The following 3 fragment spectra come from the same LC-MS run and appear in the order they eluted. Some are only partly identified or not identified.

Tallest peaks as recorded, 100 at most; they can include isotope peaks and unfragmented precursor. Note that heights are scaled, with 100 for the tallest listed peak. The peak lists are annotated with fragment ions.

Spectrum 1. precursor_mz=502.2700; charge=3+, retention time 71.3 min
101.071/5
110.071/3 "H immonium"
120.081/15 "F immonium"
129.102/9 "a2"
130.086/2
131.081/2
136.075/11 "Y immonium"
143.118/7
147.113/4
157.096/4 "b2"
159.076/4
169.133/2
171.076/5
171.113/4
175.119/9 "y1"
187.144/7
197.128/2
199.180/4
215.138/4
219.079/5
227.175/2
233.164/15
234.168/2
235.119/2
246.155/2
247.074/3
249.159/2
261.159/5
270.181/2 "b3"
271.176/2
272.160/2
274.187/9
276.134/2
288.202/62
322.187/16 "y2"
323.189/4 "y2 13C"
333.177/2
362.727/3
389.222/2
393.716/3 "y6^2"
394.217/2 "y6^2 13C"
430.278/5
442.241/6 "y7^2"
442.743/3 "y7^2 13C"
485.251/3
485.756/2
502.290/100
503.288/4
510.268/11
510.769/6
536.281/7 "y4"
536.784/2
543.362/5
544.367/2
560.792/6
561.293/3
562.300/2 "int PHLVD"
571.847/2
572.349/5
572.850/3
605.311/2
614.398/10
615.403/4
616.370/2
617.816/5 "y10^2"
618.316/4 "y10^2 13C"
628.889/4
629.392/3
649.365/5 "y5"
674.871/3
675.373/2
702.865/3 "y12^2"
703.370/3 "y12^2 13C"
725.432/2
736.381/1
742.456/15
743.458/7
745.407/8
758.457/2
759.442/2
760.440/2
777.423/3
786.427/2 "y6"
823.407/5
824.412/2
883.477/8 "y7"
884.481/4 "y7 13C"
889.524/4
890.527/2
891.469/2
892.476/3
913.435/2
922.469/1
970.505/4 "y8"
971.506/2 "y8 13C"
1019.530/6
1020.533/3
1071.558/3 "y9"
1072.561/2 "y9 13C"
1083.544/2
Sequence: VGLYTSPHLVDFR as its M+1 isotope [firm]
Measured neutral mass: 1503.788 Da (M+1 peak) | Residues whose order the peaks leave open: V10-D11

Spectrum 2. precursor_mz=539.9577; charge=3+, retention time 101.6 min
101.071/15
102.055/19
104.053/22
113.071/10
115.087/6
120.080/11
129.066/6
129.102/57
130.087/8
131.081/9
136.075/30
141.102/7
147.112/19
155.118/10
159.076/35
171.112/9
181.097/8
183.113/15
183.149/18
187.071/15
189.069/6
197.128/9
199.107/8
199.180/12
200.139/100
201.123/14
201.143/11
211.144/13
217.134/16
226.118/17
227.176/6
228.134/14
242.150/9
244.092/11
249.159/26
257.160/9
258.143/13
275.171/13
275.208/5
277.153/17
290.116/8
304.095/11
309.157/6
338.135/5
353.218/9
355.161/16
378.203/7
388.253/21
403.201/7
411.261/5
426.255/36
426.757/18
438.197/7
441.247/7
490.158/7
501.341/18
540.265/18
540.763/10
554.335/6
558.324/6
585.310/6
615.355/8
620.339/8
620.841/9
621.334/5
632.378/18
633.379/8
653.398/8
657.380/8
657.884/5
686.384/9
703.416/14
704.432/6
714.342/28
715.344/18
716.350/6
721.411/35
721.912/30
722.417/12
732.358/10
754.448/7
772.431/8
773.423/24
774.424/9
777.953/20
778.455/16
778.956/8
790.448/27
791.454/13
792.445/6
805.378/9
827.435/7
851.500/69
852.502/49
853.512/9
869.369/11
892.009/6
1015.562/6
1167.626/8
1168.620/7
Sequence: no peptide assigned
Measured neutral mass: 1616.851 Da

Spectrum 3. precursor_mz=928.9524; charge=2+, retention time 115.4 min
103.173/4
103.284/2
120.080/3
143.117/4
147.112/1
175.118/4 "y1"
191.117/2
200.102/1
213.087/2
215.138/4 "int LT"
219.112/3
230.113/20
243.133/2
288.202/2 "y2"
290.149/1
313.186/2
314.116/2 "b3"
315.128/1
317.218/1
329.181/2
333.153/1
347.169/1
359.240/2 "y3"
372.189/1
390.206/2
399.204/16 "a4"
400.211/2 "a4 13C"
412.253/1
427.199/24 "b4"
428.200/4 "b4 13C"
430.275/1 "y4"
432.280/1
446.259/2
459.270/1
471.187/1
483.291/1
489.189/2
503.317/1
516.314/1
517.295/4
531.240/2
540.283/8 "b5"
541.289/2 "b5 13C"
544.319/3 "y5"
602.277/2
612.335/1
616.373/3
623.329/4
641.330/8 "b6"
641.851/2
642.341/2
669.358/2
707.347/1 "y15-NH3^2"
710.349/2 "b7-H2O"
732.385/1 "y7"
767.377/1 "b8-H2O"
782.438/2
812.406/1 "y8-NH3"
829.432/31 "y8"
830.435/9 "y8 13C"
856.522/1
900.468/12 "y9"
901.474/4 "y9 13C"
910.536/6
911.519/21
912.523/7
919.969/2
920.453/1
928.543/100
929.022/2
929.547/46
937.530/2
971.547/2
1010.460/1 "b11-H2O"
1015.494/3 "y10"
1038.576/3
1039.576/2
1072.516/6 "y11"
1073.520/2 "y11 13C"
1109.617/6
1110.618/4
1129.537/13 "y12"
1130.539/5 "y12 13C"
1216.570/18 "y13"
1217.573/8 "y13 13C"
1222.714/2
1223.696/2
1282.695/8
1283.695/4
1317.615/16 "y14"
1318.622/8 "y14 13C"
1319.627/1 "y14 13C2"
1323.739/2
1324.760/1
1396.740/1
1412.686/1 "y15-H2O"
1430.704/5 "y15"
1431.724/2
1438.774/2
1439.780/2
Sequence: C[+39.9949]IGILTSGGDAPGMNAAIR [fair]
Measured neutral mass: 1855.890 Da

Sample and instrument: Cleaved with trypsin. MS2 spectra: HCD, acquired on Orbitrap Exploris 480.